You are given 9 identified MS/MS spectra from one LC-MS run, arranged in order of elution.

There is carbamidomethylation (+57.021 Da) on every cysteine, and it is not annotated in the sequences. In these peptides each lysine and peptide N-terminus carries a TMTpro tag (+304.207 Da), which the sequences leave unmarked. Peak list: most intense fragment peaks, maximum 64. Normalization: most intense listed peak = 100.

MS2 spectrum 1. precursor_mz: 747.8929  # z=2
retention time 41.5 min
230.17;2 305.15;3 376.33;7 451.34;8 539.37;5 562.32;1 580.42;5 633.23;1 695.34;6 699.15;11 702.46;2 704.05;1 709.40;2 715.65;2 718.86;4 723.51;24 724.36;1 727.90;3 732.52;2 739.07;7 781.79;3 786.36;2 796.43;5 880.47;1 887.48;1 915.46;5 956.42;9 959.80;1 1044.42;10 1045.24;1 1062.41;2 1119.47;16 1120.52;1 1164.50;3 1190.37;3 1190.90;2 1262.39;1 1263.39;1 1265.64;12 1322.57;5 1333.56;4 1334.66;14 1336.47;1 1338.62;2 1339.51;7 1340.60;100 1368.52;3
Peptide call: AYCSEEK, 99%
Precursor error: +2.1 ppm
Bonds covered: 6 of 6
Source protein: Microtubule-associated protein 1B (Map1b, P14873)
Neutral mass: 1493.771 Da
Termini: one end was not made by the enzyme
Assignments:
b1	376.33
y1	451.34
b2	539.37
y2	580.42
b3	699.15
y3	709.40
prec-H2O²⁺	739.07
b4	786.36
y4	796.43
b5	915.46
y5	956.42
b6	1044.42
b6 M+1	1045.24
y6	1119.47
y6 M+1	1120.52

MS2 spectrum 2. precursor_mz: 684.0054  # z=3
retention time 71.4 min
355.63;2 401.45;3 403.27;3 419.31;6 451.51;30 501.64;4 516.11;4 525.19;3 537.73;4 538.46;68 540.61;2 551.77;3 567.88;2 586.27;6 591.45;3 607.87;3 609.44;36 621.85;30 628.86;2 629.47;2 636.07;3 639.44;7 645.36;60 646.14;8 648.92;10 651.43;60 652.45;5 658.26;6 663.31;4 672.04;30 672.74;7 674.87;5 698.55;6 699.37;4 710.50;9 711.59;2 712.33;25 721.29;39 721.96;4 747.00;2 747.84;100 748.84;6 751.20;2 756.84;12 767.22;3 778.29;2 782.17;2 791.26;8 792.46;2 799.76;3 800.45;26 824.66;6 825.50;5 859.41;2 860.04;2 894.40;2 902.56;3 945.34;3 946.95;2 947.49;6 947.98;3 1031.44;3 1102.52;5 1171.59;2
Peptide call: NPLGDDDAS(ph)ATASK, 99%
Precursor error: +1.5 ppm
Bonds covered: 7 of 13
Source protein: Rhodopsin (Rho, P15409)
Neutral mass: 2048.994 Da
Assignments:
b1	419.31
y1	451.51
y2	538.46
y3-H2O	591.45
y3	609.44
b10-H3PO4²⁺	621.85
b3	629.47
prec-H3PO4³⁺	651.43
y4	710.50
b11-H2O²⁺	712.33
b11²⁺	721.29
b12-H2O²⁺	747.84
b12²⁺	756.84
b13-H2O²⁺	791.26
b13²⁺	800.45
b8	1102.52
b9-H3PO4	1171.59

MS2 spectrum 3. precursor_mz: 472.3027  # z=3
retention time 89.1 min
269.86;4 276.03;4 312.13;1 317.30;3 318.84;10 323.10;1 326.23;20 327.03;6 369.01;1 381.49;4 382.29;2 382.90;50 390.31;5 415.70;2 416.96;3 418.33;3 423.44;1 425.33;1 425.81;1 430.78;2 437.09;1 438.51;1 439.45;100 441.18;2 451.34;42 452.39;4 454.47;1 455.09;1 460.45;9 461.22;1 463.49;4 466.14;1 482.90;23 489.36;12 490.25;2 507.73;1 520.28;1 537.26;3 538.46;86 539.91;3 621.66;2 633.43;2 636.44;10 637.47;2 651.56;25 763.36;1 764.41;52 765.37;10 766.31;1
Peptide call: LAFQISK, 98%
Precursor error: +1.5 ppm
Bonds covered: 6 of 6
Neutral mass: 1413.886 Da
Termini: one end was not made by the enzyme
Assignments:
y2²⁺	269.86
b3²⁺	318.84
y3²⁺	326.23
b4²⁺	382.90
b1	418.33
b5²⁺	439.45
y1	451.34
y1 M+1	452.39
b6²⁺	482.90
b2	489.36
b2 M+1	490.25
y2	538.46
y3-H2O	633.43
b3	636.44
b3 M+1	637.47
y3	651.56
b4	764.41
b4 M+1	765.37

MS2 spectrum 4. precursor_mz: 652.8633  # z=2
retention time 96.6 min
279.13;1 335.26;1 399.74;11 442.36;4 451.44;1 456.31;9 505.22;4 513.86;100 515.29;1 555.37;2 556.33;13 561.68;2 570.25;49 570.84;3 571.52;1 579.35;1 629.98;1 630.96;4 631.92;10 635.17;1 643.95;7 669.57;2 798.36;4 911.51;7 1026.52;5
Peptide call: HLNEIDLF, 99%
Precursor error: +1.8 ppm
Bonds covered: 7 of 7
Source protein: Prostaglandin E synthase 3 (Ptges3, Q9R0Q7)
Neutral mass: 1303.712 Da
Termini: one end was not made by the enzyme
Assignments:
y2	279.13
b4²⁺	399.74
b1	442.36
b5²⁺	456.31
b6²⁺	513.86
b2	555.37
b7²⁺	570.25
prec-H2O²⁺	643.95
b3	669.57
b4	798.36
b5	911.51
b6	1026.52

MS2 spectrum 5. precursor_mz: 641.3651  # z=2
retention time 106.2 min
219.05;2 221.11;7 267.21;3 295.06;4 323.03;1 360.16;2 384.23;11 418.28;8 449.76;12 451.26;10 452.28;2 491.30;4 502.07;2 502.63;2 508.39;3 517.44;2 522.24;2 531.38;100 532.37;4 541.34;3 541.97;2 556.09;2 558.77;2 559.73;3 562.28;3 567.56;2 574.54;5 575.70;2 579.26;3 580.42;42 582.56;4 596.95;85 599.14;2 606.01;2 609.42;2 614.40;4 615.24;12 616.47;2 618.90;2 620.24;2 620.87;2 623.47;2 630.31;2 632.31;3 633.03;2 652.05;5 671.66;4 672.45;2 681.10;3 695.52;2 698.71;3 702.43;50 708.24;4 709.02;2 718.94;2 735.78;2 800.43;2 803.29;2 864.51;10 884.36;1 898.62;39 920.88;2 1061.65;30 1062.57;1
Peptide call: IGVGAPVYMA, 99%
Precursor error: +2.6 ppm
Bonds covered: 5 of 9
Source protein: Core histone macro-H2A.1 (Macroh2a1, Q9QZQ8)
Neutral mass: 1280.716 Da
Termini: one end was not made by the enzyme
Assignments:
y2	221.11
y3	384.23
b1	418.28
y5-H2O	562.28
b3	574.54
b3 M+1	575.70
y5	580.42
b4-NH3	614.40
b5	702.43
y9	864.51
b7	898.62
b8	1061.65
b8 M+1	1062.57

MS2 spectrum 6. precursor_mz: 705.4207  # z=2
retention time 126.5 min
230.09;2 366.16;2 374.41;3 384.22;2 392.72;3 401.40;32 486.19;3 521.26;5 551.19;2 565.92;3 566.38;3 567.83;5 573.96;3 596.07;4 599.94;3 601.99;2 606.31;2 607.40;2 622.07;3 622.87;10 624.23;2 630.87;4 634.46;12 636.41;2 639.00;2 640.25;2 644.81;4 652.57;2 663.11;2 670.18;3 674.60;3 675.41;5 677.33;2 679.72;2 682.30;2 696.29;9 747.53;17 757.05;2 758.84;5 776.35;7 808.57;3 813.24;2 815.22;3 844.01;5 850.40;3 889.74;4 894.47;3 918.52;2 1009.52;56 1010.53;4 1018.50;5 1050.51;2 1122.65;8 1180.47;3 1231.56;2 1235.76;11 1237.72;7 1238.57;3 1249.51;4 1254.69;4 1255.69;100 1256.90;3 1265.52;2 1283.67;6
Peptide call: SEIIFDLLR, 99%
Precursor error: +1.3 ppm
Bonds covered: 8 of 8
Source protein: Rod cGMP-specific 3',5'-cyclic phosphodiesterase subunit alpha (Pde6a, P27664)
Neutral mass: 1408.827 Da
Termini: one end was not made by the enzyme
Assignments:
y3-NH3	384.22
y3	401.40
b2	521.26
a3	606.31
b3	634.46
prec-H2O²⁺	696.29
b4	747.53
y6	776.35
b5	894.47
b6	1009.52
b6 M+1	1010.53
y8	1018.50
b7	1122.65
b8	1235.76

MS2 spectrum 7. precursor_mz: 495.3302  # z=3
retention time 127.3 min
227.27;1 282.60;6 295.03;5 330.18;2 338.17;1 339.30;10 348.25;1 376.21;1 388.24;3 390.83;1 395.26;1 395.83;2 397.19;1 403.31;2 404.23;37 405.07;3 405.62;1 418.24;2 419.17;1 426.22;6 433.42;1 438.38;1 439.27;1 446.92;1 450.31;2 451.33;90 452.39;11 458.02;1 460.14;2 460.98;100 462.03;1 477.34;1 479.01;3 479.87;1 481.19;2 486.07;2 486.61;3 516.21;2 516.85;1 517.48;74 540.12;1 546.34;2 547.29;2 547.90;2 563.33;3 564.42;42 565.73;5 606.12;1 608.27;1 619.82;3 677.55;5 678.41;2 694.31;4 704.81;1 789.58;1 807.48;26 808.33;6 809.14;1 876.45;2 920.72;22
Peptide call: FILEILK, 95%; else FLLELLK, 5%
Mass alone cannot separate the I and L versions.
Precursor error: +1.1 ppm
Bonds covered: 3 of 6
Neutral mass: 1482.969 Da
Termini: one end was not made by the enzyme
Assignments (top candidate):
y3²⁺	339.30
b4²⁺ or y4²⁺	404.23
y1	451.33
y2	564.42
y3	677.55
b4	807.48
b4 M+1	808.33
b5	920.72

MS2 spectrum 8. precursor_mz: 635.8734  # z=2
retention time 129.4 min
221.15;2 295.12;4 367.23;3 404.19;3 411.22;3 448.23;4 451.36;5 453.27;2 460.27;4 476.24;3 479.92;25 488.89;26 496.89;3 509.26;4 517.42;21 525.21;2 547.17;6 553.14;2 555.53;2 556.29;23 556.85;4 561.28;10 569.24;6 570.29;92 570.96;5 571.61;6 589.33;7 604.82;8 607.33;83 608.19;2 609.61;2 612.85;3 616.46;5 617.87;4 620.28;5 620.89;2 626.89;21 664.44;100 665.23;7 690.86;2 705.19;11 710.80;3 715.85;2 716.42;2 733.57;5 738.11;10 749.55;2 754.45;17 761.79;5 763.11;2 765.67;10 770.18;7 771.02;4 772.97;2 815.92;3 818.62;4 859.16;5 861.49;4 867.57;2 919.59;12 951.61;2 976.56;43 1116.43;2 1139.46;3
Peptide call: VIFPGTGYL, 99%
Precursor error: +2.3 ppm
Bonds covered: 6 of 8
Source protein: Fatty acid synthase (Fasn, P19096)
Neutral mass: 1269.732 Da
Termini: one end was not made by the enzyme
Assignments:
y2	295.12
b1	404.19
y4	453.27
b2	517.42
y6-H2O	589.33
y6	607.33
y6 M+1	608.19
prec-H2O²⁺	626.89
b3	664.44
y7	754.45
b5	818.62
y8	867.57
b6	919.59
b7	976.56

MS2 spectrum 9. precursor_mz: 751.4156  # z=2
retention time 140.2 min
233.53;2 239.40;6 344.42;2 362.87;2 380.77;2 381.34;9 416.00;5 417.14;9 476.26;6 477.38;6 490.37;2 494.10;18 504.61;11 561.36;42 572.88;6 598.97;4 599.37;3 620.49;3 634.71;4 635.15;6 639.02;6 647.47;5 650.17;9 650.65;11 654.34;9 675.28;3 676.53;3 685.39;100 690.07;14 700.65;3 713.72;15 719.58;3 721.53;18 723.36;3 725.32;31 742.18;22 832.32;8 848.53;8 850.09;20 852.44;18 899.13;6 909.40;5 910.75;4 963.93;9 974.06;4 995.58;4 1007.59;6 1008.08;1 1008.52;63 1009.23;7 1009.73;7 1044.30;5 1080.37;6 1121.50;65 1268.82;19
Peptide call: FSDVVGVIFTN, 99%
Precursor error: +1.2 ppm
Bonds covered: 6 of 10
Source protein: ABC-type organic anion transporter ABCA8A (Abca8a, Q8K442)
Neutral mass: 1500.817 Da
Termini: one end was not made by the enzyme
Assignments:
y3	381.34
y4-H2O	476.26
y4	494.10
y6	650.17
b3	654.34
a4	725.32
prec-H2O²⁺	742.18
y8	848.53
b5	852.44
b6	909.40
b7	1008.52
b8	1121.50
b9	1268.82

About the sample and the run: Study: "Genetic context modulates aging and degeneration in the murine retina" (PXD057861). Material from Mus musculus was analysed. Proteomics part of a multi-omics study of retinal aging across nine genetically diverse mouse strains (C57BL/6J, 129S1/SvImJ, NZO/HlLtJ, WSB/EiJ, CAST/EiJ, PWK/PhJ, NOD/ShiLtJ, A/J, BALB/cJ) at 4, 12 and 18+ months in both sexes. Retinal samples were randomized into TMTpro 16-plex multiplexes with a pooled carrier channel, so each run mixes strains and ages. The sample: material: retina; mixed conditions: nine mouse strains at 4, 12 and 18 months, both sexes, plus pooled carrier channel. The digestion used trypsin. The fragmentation method was CID, and the measurements were made on Orbitrap Eclipse. Fragment tolerance: 0.5 m/z.